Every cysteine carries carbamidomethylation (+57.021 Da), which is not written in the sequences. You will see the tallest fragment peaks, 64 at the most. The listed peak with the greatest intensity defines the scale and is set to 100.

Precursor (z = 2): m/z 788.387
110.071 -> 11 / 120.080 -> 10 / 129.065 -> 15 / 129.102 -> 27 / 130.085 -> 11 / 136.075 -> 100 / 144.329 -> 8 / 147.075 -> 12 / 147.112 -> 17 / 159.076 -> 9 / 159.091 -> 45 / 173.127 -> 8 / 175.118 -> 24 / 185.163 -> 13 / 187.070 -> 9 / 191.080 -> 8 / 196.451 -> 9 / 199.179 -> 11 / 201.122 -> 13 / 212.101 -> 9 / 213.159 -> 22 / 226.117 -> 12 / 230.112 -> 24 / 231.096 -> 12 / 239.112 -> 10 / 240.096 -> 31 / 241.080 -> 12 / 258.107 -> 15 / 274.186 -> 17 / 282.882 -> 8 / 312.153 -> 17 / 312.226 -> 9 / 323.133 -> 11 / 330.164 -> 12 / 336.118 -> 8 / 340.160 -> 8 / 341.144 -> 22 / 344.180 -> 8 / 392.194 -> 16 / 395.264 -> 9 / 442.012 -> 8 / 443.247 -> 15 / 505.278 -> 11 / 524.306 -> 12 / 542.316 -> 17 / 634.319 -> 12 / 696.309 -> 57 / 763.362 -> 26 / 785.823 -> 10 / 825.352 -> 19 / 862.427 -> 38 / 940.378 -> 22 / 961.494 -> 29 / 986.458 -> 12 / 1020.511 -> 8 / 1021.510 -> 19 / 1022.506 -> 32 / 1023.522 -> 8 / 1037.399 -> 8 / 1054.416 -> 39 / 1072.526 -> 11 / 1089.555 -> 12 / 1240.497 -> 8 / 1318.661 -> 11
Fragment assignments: 129.102 [y1-18], 130.085 [y1-17], 147.112 [y1], 230.112 [a2], 240.096 [b2-18], 241.080 [b2-17], 258.107 [b2], 341.144 [b3-18], 392.194 [y3], 505.278 [y4], 634.319 [y5], 763.362 [y6], 862.427 [y7], 961.494 [y8], 1072.526 [y9-17], 1089.555 [y9], 1318.661 [y11]
First choice: EQTQQVVEELNMK [99%]
Mods: none
Calculated mass: 1574.7610 Da
Cleavages seen: 9 of 12
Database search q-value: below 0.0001
From protein: Myosin VAb (LOC115586439, A0A671VJL4)
Taxon: Sparus aurata
Neutral mass: 1574.759 Da
Order not shown by the fragments: E1-Q2, T3-Q4, N11-M12

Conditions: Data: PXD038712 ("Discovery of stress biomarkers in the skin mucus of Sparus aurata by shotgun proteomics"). The material is from Sparus aurata. Protease: trypsin. Instrument for these spectra: Q Exactive.